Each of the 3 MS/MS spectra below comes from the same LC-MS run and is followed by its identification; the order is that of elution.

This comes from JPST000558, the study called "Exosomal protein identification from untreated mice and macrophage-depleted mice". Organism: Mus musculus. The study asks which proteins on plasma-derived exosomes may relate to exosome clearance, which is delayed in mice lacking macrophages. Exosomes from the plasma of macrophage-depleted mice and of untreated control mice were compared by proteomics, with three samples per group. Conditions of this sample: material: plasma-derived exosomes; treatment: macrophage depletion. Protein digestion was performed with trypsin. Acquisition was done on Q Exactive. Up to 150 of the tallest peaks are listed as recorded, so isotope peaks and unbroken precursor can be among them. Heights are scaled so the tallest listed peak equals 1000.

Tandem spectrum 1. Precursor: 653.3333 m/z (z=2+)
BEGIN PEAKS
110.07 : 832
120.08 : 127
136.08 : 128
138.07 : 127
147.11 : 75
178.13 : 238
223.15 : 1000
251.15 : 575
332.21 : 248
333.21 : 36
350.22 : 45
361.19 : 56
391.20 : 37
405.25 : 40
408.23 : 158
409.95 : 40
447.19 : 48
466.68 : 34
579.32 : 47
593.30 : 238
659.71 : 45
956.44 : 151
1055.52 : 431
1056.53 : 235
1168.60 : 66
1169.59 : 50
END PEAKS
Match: HIVTFDGQNFK
Posterior probability: 99%
Mods: none
Precursor error: +0.5 ppm
Matched intensity: 83%
From protein: von Willebrand factor (Vwf, Q8CIZ8)
Protein's organism: Mus musculus
Order taken from the database: T4-D6, G7-Q8, N9-F10
Fragment assignments:
- 110.07: immonium H
- 120.08: immonium F
- 147.11: y(1)
- 223.15: a(2)
- 251.15: b(2)
- 332.21: b(3)-H2O
- 333.21: b(3)-H2O iso1
- 350.22: b(3)
- 391.20: y(3)-NH3
- 408.23: y(3)
- 593.30: y(5)
- 956.44: y(8)
- 1055.52: y(9)
- 1056.53: y(9) iso1
- 1168.60: y(10)

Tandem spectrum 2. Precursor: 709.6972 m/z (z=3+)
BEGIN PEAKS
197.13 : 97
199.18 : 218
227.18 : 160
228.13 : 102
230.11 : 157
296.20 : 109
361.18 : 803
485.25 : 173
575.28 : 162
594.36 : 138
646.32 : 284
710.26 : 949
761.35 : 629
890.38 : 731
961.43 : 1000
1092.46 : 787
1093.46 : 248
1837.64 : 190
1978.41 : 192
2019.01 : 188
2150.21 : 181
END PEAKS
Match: IILQGSPVVQMAEDAVDGER
Posterior probability: 90%
Mods: none
Precursor error: +0.9 ppm
Matched intensity: 73%
From protein: Complement C3 (C3, P01027)
Protein's organism: Mus musculus
Order taken from the database: L3-Q10, V16-D17, G18-R20
Fragment assignments:
- 197.13: PV internal
- 199.18: a(2)
- 227.18: b(2)
- 228.13: VQ internal
- 296.20: PVV internal
- 361.18: y(3)
- 575.28: y(5)
- 594.36: b(6)-H2O
- 646.32: y(6)
- 761.35: y(7)
- 890.38: y(8)
- 961.43: y(9)
- 1092.46: y(10)
- 1093.46: y(10) iso1

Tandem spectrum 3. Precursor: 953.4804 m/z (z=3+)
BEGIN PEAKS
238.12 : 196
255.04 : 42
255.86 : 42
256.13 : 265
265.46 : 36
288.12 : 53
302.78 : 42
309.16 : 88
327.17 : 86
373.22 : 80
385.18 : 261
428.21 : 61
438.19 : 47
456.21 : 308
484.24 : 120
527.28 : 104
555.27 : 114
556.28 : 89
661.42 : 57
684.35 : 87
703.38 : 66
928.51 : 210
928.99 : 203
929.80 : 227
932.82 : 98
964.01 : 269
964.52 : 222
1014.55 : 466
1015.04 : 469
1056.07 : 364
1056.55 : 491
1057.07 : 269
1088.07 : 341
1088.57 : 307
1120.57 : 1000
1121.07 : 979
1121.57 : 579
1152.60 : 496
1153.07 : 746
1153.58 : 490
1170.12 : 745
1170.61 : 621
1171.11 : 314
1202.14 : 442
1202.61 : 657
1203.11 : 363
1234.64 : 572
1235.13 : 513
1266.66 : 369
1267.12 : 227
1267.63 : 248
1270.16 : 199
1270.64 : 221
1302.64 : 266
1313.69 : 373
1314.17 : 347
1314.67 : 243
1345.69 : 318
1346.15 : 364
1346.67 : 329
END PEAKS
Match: APSAEVEM[Oxidation]TAYVLLAYLTSESSRPTR
Posterior probability: 90%
Mods: oxidation on M8
Precursor error: +0.9 ppm
Matched intensity: 37%
From protein: Pregnancy zone protein (Pzp, Q61838)
Protein's organism: Mus musculus
Order taken from the database: A1-P2, Y11-L14, A15-E20, S21-R23, P24-R26
Fragment assignments:
- 238.12: b(3)-H2O
- 256.13: b(3)
- 288.12: SAE internal
- 309.16: b(4)-H2O
- 327.17: b(4)
- 373.22: y(3)
- 385.18: PSAE internal
- 438.19: b(5)-H2O
- 456.21: b(5)
- 527.28: a(6)
- 555.27: b(6)
- 684.35: y(12)²⁺
- 703.38: y(6)
- 928.51: y(16)²⁺
- 964.01: y(17)²⁺
- 1014.55: y(18)²⁺
- 1088.07: y(19)²⁺
- 1088.57: y(19)²⁺ iso1
- 1152.60: y(20)²⁺
- 1170.12: y(21)-CH4SO²⁺
- 1202.14: y(21)²⁺
- 1234.64: y(22)-CH4SO²⁺
- 1235.13: y(22)-CH4SO²⁺ iso1
- 1266.66: y(22)²⁺
- 1345.69: y(24)²⁺